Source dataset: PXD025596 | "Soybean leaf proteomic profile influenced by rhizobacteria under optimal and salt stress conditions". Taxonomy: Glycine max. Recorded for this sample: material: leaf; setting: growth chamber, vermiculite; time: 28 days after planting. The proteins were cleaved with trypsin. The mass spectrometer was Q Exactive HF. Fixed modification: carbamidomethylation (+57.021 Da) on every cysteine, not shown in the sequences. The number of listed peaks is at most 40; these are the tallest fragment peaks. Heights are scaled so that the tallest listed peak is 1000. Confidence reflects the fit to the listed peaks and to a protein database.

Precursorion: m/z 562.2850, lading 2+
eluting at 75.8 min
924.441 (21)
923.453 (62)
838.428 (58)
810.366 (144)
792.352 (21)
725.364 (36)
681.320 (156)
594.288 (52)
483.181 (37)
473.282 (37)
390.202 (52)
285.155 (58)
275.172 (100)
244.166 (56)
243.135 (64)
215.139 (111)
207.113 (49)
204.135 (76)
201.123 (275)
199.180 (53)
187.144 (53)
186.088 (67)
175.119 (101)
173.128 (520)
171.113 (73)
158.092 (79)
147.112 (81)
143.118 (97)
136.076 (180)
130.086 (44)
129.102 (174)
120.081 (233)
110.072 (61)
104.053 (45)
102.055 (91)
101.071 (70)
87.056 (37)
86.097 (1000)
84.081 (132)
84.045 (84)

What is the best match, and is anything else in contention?
#1 SLIESGFDAGK 99%

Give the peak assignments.
86.097 -> imm. L/I; 173.128 -> a2; 201.123 -> b2; 120.081 -> imm. F; 129.102 -> y1-H2O; 681.320 -> y7; 810.366 -> y8; 84.081 -> imm. K-NH3; 215.139 -> IE-CO internal; 275.172 -> y3; 102.055 -> imm. E; 84.045 -> imm. E-H2O; 147.112 -> y1; 204.135 -> y2; 243.135 -> IE internal; 923.453 -> y9; 390.202 -> y4; 594.288 -> y6; 130.086 -> y1-NH3; 792.352 -> y8-H2O